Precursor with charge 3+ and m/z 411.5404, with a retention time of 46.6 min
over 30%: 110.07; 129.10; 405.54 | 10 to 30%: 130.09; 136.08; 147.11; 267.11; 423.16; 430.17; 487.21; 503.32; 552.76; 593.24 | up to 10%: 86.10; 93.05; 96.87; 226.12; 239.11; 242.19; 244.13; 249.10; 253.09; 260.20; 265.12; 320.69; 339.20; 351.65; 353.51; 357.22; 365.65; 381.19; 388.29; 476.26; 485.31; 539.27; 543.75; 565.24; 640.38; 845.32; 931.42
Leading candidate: HEYYHDKLK
Confidence: 99%
Intensity explained: 90% | Backbone bonds with an ion: 7 of 8 | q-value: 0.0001 | Protein match: 5'-3' exoribonuclease 1 (XRN1, P22147) | Residues: 513-521 | Taxon: Saccharomyces cerevisiae | Observed mass: 1231.599 Da | Residues the ladder does not order: H1-E2
Peaks accounted for:
- imm. H, 110.07
- y1-H2O, 129.10
- parent-H2O+++, 405.54
- b7++, 487.21
- imm. Y, 136.08
- b2, 267.11
- y1-NH3, 130.09
- y1, 147.11
- b4, 593.24
- b3, 430.17
- y4, 503.32
- b6++, 423.16
- imm. L/I, 86.10
- b8++, 543.75
- y8-H2O++, 539.27
- y5++, 320.69
- y2, 260.20
- a2, 239.11
- y3, 388.29
- b5++, 365.65
- b2-H2O, 249.10
- a4, 565.24
- int DK, 244.13
- y5, 640.38
- b6, 845.32
- int DKL, 357.22
- int HD, 253.09
- int HDK, 381.19
- y4-H2O, 485.31
- y2-H2O, 242.19

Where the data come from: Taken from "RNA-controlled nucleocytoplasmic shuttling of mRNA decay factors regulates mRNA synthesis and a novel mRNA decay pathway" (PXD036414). The sample material stems from Saccharomyces cerevisiae. Sample details: treatment: anti-FLAG pull-down (bait Xrn1-FLAG); extract: SDS-PAGE in-gel tryptic digest. enzyme=trypsin. The instrument was Q Exactive, and the fragmentation method was HCD.